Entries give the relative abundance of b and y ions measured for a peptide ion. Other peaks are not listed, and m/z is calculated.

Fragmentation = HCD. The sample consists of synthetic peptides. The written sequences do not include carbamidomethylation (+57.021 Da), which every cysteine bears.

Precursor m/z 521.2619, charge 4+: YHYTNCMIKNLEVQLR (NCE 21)
```
175.119:55 (y1)
208.634:45 (y3++)
258.169:208 (y4++)
288.203:191 (y2)
301.130:50 (b2)
340.145:77 (b5++)
415.245:9 (y10+++)
416.262:756 (y3)
420.161:183 (b6++)
464.193:14 (b3)
468.588:59 (y11+++)
485.681:68 (b7++)
500.301:125 (y8++)
515.330:999 (y4)
523.239:73 (b12+++)
542.223:16 (b8++)
556.262:15 (b13+++)
556.843:514 (y9++)
565.241:36 (b4)
606.270:56 (b9++)
622.363:367 (y10++)
644.373:119 (y5)
663.292:400 (b10++)
679.283:104 (b5)
702.379:115 (y11++)
719.834:601 (b11++)
784.355:747 (b12++)
833.889:62 (b13++)
839.314:199 (b6)
871.500:47 (y7)
970.355:48 (b7)
1083.439:80 (b8)
1211.534:11 (b9)
```

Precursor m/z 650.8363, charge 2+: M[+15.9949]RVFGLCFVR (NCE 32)
```
175.119:999 (y1)
274.187:92 (y2)
304.144:66 (b2)
440.712:68 (b7++)
577.319:266 (y9++)
581.286:94 (y4)
694.370:133 (y5)
720.386:74 (b6)
751.392:450 (y6)
880.417:141 (b7)
898.460:639 (y7)
997.529:615 (y8)
1027.485:152 (b8)
```

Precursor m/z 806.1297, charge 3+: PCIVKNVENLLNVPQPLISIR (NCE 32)
```
175.119:31 (y1)
258.091:116 (b2)
288.203:11 (y2)
349.732:27 (y6++)
371.175:116 (b3)
375.235:59 (y3)
406.228:4 (b7++)
462.287:163 (y8++)
470.243:149 (b4)
470.750:16 (b8++)
488.319:24 (y4)
511.821:20 (y9++)
527.771:77 (b9++)
584.313:173 (b10++)
598.338:20 (b5)
601.403:10 (y5)
640.855:63 (b11++)
697.877:142 (b12++)
712.381:26 (b6)
747.411:92 (b13++)
811.449:44 (b7)
826.515:35 (y7)
908.493:13 (b16++)
923.567:999 (y8)
940.492:30 (b8)
1021.577:3 (b18++)
1022.636:54 (y9)
1054.535:25 (b9)
1121.635:4 (b20++)
1136.679:127 (y10)
1167.619:35 (b10)
1249.763:25 (y11)
1280.703:18 (b11)
1394.746:19 (b12)
1493.814:35 (b13)
```

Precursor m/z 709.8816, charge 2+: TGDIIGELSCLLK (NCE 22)
```
147.113:145 (y1)
260.197:68 (y2)
274.103:251 (b3)
373.281:56 (y3)
387.187:552 (b4)
500.271:471 (b5)
533.312:69 (y4)
620.344:173 (y5)
686.336:110 (b7)
733.428:154 (y6)
799.420:65 (b8)
862.470:158 (y7)
919.492:999 (y8)
1032.576:479 (y9)
1272.650:80 (b12)
```

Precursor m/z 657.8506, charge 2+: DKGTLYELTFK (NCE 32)
```
147.113:191 (y1)
244.129:281 (b2)
294.181:222 (y2)
301.151:90 (b3)
395.229:222 (y3)
402.198:71 (b4)
508.313:160 (y4)
511.264:17 (b9++)
515.282:53 (b5)
600.337:250 (y10++)
637.356:146 (y5)
678.346:41 (b6)
800.419:393 (y6)
807.388:50 (b7)
913.503:289 (y7)
920.472:35 (b8)
1014.551:205 (y8)
1021.520:54 (b9)
1071.572:999 (y9)
1168.589:14 (b10)
```

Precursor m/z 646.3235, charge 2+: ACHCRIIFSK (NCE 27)
```
147.113:999 (y1)
234.145:861 (y2)
381.213:572 (y3)
399.679:371 (b6++)
456.221:460 (b7++)
529.755:440 (b8++)
573.271:799 (b9++)
685.266:287 (b5)
911.434:683 (b7)
1058.502:450 (b8)
```

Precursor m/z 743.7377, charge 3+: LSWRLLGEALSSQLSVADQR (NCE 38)
```
175.119:145 (y1)
201.123:107 (b2)
303.178:999 (y2)
385.240:10 (b6++)
418.204:85 (y3)
478.272:67 (b8++)
489.242:248 (y4)
513.790:102 (b9++)
543.304:67 (b4)
588.310:215 (y5)
613.848:27 (b11++)
656.388:53 (b5)
675.342:754 (y6)
769.472:144 (b6)
788.426:401 (y7)
826.493:78 (b7)
916.485:97 (y8)
955.536:373 (b8)
1003.517:129 (y9)
1026.573:493 (b9)
1090.549:165 (y10)
1139.657:136 (b10)
1226.689:50 (b11)
1313.721:40 (b12)
```

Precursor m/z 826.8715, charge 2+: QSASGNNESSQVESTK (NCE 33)
```
147.113:161 (y1)
216.098:618 (b2)
248.160:196 (y2)
287.135:212 (b3)
335.193:999 (y3)
464.235:706 (y4)
563.304:316 (y5)
691.362:262 (y6)
778.394:582 (y7)
865.426:992 (y8)
994.469:445 (y9)
1108.512:392 (y10)
1222.555:270 (y11)
1279.576:454 (y12)
1366.608:488 (y13)
1437.645:213 (y14)
```

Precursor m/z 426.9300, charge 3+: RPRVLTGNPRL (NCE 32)
```
132.102:127 (y1)
205.635:230 (b3++)
254.161:116 (b2)
255.169:38 (b4++)
362.235:27 (b6++)
385.256:262 (y3)
390.746:122 (b7++)
447.767:999 (b8++)
496.293:116 (b9++)
499.299:100 (y4)
513.314:50 (y9++)
556.320:492 (y5)
561.841:888 (y10++)
657.368:579 (y6)
770.452:133 (y7)
869.520:108 (y8)
```